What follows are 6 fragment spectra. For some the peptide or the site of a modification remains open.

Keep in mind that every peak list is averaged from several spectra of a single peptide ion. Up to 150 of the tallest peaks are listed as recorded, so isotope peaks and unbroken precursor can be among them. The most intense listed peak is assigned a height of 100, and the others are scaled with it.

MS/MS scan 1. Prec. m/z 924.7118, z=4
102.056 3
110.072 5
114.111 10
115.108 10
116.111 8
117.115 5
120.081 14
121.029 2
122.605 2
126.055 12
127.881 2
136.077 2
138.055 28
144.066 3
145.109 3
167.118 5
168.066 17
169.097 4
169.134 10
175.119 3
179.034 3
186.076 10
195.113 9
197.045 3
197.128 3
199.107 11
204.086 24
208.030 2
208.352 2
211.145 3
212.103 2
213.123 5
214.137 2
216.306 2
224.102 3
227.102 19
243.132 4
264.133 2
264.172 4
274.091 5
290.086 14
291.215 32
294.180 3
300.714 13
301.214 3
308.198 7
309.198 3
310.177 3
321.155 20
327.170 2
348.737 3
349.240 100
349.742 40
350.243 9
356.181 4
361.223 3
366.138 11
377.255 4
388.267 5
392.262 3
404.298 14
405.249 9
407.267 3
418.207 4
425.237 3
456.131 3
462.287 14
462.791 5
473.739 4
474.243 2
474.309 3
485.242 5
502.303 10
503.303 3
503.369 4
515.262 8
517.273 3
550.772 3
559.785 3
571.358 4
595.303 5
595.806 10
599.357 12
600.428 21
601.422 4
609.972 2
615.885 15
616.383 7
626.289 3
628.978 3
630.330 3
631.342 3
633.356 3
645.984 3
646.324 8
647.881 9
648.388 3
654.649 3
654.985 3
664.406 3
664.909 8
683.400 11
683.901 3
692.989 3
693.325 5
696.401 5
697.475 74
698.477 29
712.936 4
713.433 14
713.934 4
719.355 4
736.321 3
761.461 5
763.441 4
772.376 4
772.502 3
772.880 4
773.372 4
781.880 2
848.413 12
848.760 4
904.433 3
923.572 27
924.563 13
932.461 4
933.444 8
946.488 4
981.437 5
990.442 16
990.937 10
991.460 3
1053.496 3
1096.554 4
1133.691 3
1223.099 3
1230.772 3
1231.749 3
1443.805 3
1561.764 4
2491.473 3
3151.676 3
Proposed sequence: [iTRAQ4plex]-YSVHSIDTAATSTT[Phospho]PPGS[Phospho]PPPPPPLPEPPVLK[iTRAQ4plex]
Estimated probability: 45%
Competing matches: [iTRAQ4plex]-YSVHSIDTAATS[Phospho]TTPPGS[Phospho]PPPPPPLPEPPVLK[iTRAQ4plex] (20%); [iTRAQ4plex]-YSVHSIDTAATST[Phospho]TPPGS[Phospho]PPPPPPLPEPPVLK[iTRAQ4plex] (10%); [iTRAQ4plex]-YSVHSIDTAAT[Phospho]STTPPGS[Phospho]PPPPPPLPEPPVLK[iTRAQ4plex] (10%)
Same sequence; the site is what is uncertain.
Matched peaks (first sequence):
102.056  immonium E
110.072  immonium H
114.111  reporter
115.108  reporter
116.111  reporter
117.115  reporter
136.077  immonium Y
145.109  tag ion
167.118  int. PP-CO
169.134  int. PV-CO
195.113  int. PP
197.128  int. PV
199.107  int. PE-CO
211.145  int. PL
227.102  int. PE
291.215  y1
294.180  int. PPV
300.714  y4^2+
301.214  y4^2+ iso1
308.198  int. PPL
309.198  int. PPL iso1
349.240  y5^2+
349.742  y5^2+ iso1
350.243  y5^2+ iso2
404.298  y2
405.249  y6-NH3^2+
407.267  int. PPVL
462.287  y7^2+
462.791  y7^2+ iso1
473.739  b7^2+
474.243  b7^2+ iso1
502.303  int. PPPPL
503.303  int. PPPPL iso1
503.369  y3
515.262  b8-H2O^2+
550.772  b9-H2O^2+
559.785  b9^2+
595.303  b10^2+
599.357  int. PPPPPL
600.428  y4
601.422  y4 iso1
615.885  y10^2+
616.383  y10^2+ iso1
631.342  b4
633.356  int. PEPPVL
664.406  y11^2+
697.475  y5
698.477  y5 iso1
712.936  y12^2+
761.461  y13^2+
946.488  b7
990.442  b18-H3PO4^2+
990.937  b18-H3PO4^2+ iso1
1133.691  y9
1230.772  y10
1561.764  b14-H3PO4

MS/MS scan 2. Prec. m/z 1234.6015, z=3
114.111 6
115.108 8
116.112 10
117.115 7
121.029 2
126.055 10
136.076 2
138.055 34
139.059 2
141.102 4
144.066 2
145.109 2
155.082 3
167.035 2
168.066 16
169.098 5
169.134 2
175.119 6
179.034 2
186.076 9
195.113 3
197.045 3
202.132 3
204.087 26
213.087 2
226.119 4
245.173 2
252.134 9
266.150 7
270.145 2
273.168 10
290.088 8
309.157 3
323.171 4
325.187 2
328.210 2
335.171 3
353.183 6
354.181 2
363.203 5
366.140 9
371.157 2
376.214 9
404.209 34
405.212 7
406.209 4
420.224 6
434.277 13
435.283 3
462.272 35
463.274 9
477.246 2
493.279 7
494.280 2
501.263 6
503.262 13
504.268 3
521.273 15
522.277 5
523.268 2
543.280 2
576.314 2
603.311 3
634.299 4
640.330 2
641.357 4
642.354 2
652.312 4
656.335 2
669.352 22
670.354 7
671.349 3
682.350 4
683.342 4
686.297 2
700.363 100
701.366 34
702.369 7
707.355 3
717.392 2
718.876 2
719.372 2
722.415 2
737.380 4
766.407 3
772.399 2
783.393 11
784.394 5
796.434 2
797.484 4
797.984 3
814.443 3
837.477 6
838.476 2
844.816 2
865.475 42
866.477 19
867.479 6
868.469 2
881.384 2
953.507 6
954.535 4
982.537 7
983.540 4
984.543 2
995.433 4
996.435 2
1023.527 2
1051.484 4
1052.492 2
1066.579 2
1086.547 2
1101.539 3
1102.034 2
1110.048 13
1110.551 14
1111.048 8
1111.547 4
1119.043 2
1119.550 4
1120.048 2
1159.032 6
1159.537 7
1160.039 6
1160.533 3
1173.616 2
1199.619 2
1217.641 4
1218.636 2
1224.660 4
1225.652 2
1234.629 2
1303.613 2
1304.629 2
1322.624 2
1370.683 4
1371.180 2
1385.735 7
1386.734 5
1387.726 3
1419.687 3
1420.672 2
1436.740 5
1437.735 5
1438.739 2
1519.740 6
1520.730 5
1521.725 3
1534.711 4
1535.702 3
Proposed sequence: [iTRAQ4plex]-GAMPPAPVPPGTPAPPGPATMMPDGTLGLT[Phospho]PPTTER
Estimated probability: 90%
Mods: an iTRAQ 4-plex tag on the N-terminus and phosphorylation on T30
Molecular formula: C157[13C]3H258N40[15N]O51PS3
Explained intensity: 67%
Matched peaks:
114.111  reporter
115.108  reporter
116.112  reporter
117.115  reporter
141.102  int. PA-CO
145.109  tag ion
155.082  int. PG
169.098  int. PA
175.119  y1
195.113  int. PP
202.132  b1
213.087  int. PD
226.119  int. GPA
245.173  a2
252.134  int. PPG
266.150  int. PPA
270.145  int. TPA
273.168  b2
323.171  int. APPG
353.183  int. PPGT
354.181  int. PPGT iso1
363.203  int. PPAP
371.157  int. PDGT
376.214  a3
404.209  b3
405.212  b3 iso1
420.224  int. PAPPG
462.272  int. PPAPV
463.274  int. PPAPV iso1
501.263  b4
521.273  int. PPGTPA
522.277  int. PPGTPA iso1
603.311  y5
641.357  a6
642.354  a6 iso1
669.352  b6
670.354  b6 iso1
671.349  b6 iso2
682.350  y6-H2O
683.342  y6-NH3
700.363  y6
701.366  y6 iso1
702.369  y6 iso2
718.876  y14-H3PO4^2+
719.372  y14-H3PO4^2+ iso1
766.407  b7
783.393  y7-H3PO4
784.394  y7-H3PO4 iso1
837.477  a8
838.476  a8 iso1
865.475  b8
866.477  b8 iso1
867.479  b8 iso2
868.469  b8 iso3
881.384  y7
953.507  y9-H3PO4
1051.484  y9
1052.492  y9 iso1
1110.048  y22-H3PO4^2+
1110.551  y22-H3PO4^2+ iso1
1111.048  y22-H3PO4^2+ iso2
1111.547  y22-H3PO4^2+ iso3
1159.032  y22^2+
1159.537  y22^2+ iso1
1160.039  y22^2+ iso2
1160.533  y22^2+ iso3
1217.641  b12
1218.636  b12 iso1
1224.660  y12-H3PO4
1225.652  y12-H3PO4 iso1
1385.735  b14
1386.734  b14 iso1
1387.726  b14 iso2
1436.740  y14-H3PO4
1437.735  y14-H3PO4 iso1
1438.739  y14-H3PO4 iso2
1534.711  y14
1535.702  y14 iso1

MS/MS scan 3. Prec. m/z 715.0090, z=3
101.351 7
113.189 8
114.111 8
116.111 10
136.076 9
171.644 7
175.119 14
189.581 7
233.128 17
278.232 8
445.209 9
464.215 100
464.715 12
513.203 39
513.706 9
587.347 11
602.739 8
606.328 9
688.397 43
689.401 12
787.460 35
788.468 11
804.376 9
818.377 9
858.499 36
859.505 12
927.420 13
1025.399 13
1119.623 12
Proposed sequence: [iTRAQ4plex]-RPS[Phospho]ANC[Carbamidomethyl]DPYAVTEAIVR
Estimated probability: 90%
Mods: an iTRAQ 4-plex tag on the N-terminus, phosphorylation on S3 and carbamidomethylation on C6
Molecular formula: C85[13C]3H144N26[15N]O31PS
Explained intensity: 78%
Matched peaks:
114.111  reporter
116.111  reporter
136.076  immonium Y
175.119  y1
464.215  b7-H3PO4^2+
464.715  b7-H3PO4^2+ iso1
513.203  b7^2+
513.706  b7^2+ iso1
587.347  y5
688.397  y6
689.401  y6 iso1
787.460  y7
788.468  y7 iso1
858.499  y8
859.505  y8 iso1
927.420  b7-H3PO4
1025.399  b7

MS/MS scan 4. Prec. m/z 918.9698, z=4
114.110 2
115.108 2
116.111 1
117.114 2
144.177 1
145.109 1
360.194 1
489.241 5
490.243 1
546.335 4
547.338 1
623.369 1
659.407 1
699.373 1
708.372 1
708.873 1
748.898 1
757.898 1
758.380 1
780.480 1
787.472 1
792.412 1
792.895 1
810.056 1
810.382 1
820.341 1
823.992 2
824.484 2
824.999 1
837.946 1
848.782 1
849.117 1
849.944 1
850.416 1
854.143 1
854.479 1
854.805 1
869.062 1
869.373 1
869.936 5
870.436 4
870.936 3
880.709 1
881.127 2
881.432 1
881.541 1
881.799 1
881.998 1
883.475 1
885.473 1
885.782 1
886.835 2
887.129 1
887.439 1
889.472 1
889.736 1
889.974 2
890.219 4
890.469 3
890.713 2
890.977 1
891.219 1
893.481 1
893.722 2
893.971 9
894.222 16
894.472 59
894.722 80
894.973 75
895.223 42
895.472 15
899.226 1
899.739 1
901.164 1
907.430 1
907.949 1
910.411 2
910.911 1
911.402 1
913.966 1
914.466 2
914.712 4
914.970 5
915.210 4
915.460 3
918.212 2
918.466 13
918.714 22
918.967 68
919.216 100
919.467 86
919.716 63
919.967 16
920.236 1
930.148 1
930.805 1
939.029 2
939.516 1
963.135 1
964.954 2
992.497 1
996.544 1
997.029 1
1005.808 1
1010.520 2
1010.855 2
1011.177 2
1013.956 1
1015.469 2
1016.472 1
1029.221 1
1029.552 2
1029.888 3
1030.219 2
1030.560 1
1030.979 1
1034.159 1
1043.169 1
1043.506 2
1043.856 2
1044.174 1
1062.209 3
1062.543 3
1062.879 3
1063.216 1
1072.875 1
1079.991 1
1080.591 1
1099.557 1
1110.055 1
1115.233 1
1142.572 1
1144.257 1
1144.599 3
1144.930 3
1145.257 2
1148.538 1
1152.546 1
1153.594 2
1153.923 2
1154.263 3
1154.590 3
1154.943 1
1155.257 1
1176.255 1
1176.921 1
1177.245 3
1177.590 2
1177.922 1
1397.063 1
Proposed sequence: [iTRAQ4plex]-SQEPISNDQK[iTRAQ4plex]VS[Phospho]DDDK[iTRAQ4plex]EK[iTRAQ4plex]GEGALPTGK[iTRAQ4plex]
Estimated probability: 80%
Competing matches: [iTRAQ4plex]-SQEPIS[Phospho]NDQK[iTRAQ4plex]VSDDDK[iTRAQ4plex]EK[iTRAQ4plex]GEGALPTGK[iTRAQ4plex] (10%)
Same sequence; the site is what is uncertain.
Matched peaks (first sequence):
114.110  reporter
115.108  reporter
116.111  reporter
117.114  reporter
145.109  tag ion
360.194  b2
489.241  b3
490.243  b3 iso1
546.335  y4
547.338  y4 iso1
623.369  y10^2+
659.407  y5
699.373  b5
708.372  b10^2+
708.873  b10^2+ iso1
748.898  b11-H2O^2+
757.898  b11^2+
787.472  y7
792.412  b12-H3PO4^2+
810.056  b17^3+
810.382  b17^3+ iso1
823.992  y12^2+
824.484  y12^2+ iso1
824.999  y12^2+ iso2
849.944  b13-H3PO4^2+
886.835  y19^3+
894.472  prec-H3PO4^4+
894.722  prec-H3PO4^4+ iso1
894.973  prec-H3PO4^4+ iso2
895.223  prec-H3PO4^4+ iso3
907.430  b14-H3PO4^2+
914.466  prec-H2O^4+
914.712  prec-NH3^4+
914.970  prec-NH3^4+ iso1
915.210  prec-NH3^4+ iso2
915.460  prec-NH3^4+ iso3
918.967  prec^4+
919.216  prec^4+ iso1
919.467  prec^4+ iso2
919.716  prec^4+ iso3
939.029  y14^2+
939.516  y14^2+ iso1
963.135  y21^3+
964.954  b15-H3PO4^2+
996.544  y15^2+
1013.956  b15^2+
1015.469  b8
1016.472  b8 iso1
1043.169  b23^3+
1043.506  b23^3+ iso1
1043.856  b23^3+ iso2
1044.174  b23^3+ iso3
1062.209  y24^3+
1062.543  y24^3+ iso1
1062.879  y24^3+ iso2
1063.216  y24^3+ iso3
1079.991  y16^2+
1080.591  y17-H3PO4^2+

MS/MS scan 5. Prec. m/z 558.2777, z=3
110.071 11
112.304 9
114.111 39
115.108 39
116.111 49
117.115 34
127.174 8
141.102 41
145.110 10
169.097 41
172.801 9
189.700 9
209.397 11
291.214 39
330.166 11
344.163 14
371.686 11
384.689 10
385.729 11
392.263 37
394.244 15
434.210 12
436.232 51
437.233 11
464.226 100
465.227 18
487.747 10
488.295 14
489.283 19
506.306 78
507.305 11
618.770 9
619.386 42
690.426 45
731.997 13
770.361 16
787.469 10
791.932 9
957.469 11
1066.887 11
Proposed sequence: [iTRAQ4plex]-DGFPS[Phospho]GTPALNTK[iTRAQ4plex]
Estimated probability: 90%
Competing matches: [iTRAQ4plex]-DGFPSGT[Phospho]PALNTK[iTRAQ4plex] (10%)
Same sequence; the site is what is uncertain.
Mods: an iTRAQ 4-plex tag on the N-terminus, phosphorylation on S5 and an iTRAQ 4-plex tag on K13
Molecular formula: C65[13C]6H114N17[15N]2O25P
Explained intensity: 80%
Matched peaks (first sequence):
114.111  reporter
115.108  reporter
116.111  reporter
117.115  reporter
141.102  int. PA-CO
145.110  tag ion
169.097  int. PA
291.214  y1
385.729  y6-NH3^2+
392.263  y2
394.244  y6^2+
436.232  a3
437.233  a3 iso1
464.226  b3
465.227  b3 iso1
488.295  y3-H2O
489.283  y3-NH3
506.306  y3
507.305  y3 iso1
619.386  y4
690.426  y5
787.469  y6

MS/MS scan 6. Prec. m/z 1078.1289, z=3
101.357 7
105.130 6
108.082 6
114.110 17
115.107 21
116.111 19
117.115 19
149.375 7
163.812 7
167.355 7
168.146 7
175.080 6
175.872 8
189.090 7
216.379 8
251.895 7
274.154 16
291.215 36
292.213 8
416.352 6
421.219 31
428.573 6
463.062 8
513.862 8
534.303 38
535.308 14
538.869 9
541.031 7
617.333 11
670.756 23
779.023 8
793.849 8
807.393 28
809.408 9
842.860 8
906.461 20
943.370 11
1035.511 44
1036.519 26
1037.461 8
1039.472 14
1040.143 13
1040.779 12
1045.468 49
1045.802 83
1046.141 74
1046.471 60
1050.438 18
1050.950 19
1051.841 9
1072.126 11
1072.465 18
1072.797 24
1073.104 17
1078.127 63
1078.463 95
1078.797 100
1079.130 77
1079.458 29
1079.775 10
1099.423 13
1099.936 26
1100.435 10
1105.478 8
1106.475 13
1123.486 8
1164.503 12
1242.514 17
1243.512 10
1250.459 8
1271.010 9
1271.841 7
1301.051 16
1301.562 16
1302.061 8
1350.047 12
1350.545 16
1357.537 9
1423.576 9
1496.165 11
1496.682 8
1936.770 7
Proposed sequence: [iTRAQ4plex]-EFITGDVEPTDAESAWHS[Phospho]ENEEEDK[iTRAQ4plex]
Estimated probability: 75%
Competing matches: [iTRAQ4plex]-EFITGDVEPT[Phospho]DAESAWHSENEEEDK[iTRAQ4plex] (5%); [iTRAQ4plex]-EFITGDVEPTDAES[Phospho]AWHSENEEEDK[iTRAQ4plex] (5%)
Same sequence; the site is what is uncertain.
Matched peaks (first sequence):
114.110  reporter
115.107  reporter
116.111  reporter
117.115  reporter
274.154  b1
291.215  y1
421.219  b2
534.303  b3
535.308  b3 iso1
617.333  b4-H2O
670.756  y9^2+
793.849  y12-H3PO4^2+
807.393  b6
842.860  y12^2+
906.461  b7
1035.511  b8
1036.519  b8 iso1
1045.468  prec-H3PO4^3+
1045.802  prec-H3PO4^3+ iso1
1046.141  prec-H3PO4^3+ iso2
1046.471  prec-H3PO4^3+ iso3
1050.438  y17-H3PO4^2+
1050.950  y17-H3PO4^2+ iso1
1072.126  prec-H2O^3+
1072.465  prec-H2O^3+ iso1
1072.797  prec-H2O^3+ iso2
1078.127  prec^3+
1078.463  prec^3+ iso1
1078.797  prec^3+ iso2
1079.130  prec^3+ iso3
1099.423  y17^2+
1099.936  y17^2+ iso1
1100.435  y17^2+ iso2
1105.478  y8-H3PO4
1164.503  y19-H3PO4^2+
1242.514  y9-H3PO4
1243.512  y9-H3PO4 iso1
1271.010  y20^2+
1301.051  y22-H3PO4^2+
1301.562  y22-H3PO4^2+ iso1
1302.061  y22-H3PO4^2+ iso2
1350.047  y22^2+
1350.545  y22^2+ iso1

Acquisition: The sample under study is from Mus musculus. Fragmentation | HCD.